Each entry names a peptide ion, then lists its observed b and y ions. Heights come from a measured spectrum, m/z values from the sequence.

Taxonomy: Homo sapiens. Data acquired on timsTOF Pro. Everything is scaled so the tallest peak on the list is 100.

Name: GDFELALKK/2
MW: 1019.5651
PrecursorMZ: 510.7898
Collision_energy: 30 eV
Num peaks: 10
275.2078 67 y2+
320.1241 91 b3+
388.2918 65 y3+
449.1667 71 b4+
459.3289 93 y4+
562.2507 29 b5+
572.4130 100 y5+
633.2878 11 b6+
701.4556 95 y6+
848.5240 22 y7+

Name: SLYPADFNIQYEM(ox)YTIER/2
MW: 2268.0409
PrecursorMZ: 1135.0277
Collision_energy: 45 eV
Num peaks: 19
304.1616 35 y2+
364.1867 18 b3+
417.2456 51 y3+
461.2395 47 b4+
518.2933 58 y4+
532.2766 50 b5+
647.3035 88 b6+
681.3566 20 y5+
794.3719 51 b7+
828.3920 49 y6+
908.4149 18 b8+
957.4346 58 y7+
1021.4989 100 b9+
1120.4979 44 y8+
1149.5575 9 b10+
1248.5565 39 y9+
1361.6406 10 y10+
1475.6835 35 y11+
1622.7520 23 y12+

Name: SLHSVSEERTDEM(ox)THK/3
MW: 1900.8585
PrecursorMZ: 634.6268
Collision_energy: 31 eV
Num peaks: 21
284.1717 37 y2+
338.1823 65 b3+
425.2143 29 b4+
513.2542 39 b9++
524.2827 13 b5+
532.2548 6 y4+
563.7780 34 b10++
581.7615 43 y9++
621.2914 30 b11++
646.2828 23 y10++
661.2974 29 y5+
689.7988 22 y11++
739.3330 30 y12++
740.3574 27 b7+
759.3304 60 b13++
782.8490 100 y13++
809.8543 38 b14++
851.3785 26 y14++
869.4000 39 b8+
877.3720 22 y7+
878.3838 27 b15++

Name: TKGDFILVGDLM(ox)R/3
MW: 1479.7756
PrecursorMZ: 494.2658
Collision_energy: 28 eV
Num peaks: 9
402.1983 62 b4+
435.2384 100 y3+
549.2667 60 b5+
550.2654 33 y4+
607.2868 100 y5+
662.3508 49 b6+
706.3552 70 y6+
775.4349 42 b7+
819.4393 38 y7+

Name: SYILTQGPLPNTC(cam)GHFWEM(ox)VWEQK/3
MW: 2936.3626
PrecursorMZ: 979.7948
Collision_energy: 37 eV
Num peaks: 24
251.1026 87 b2+
275.1714 51 y2+
364.1867 100 b3+
404.2140 28 y3+
477.2708 90 b4+
578.3184 53 b5+
590.2933 54 y4+
689.3617 54 y5+
706.3770 59 b6+
718.3268 60 y10++
763.3985 11 b7+
836.3971 52 y6+
877.3767 9 y13++
934.3982 52 y14++
973.5353 21 b9+
982.9246 94 y15++
1087.9929 83 y17++
1116.5037 88 y18++
1151.5190 27 y8+
1180.5330 35 y19++
1184.6310 10 b11+
1231.0568 34 y20++
1287.5989 71 y21++
1344.1409 50 y22++

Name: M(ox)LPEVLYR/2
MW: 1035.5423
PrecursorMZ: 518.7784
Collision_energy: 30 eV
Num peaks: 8
261.1267 3 b2+
338.1823 15 y2+
358.1795 16 b3+
451.2664 13 y3+
550.3348 33 y4+
679.3774 25 y5+
776.4301 100 y6+
889.5142 7 y7+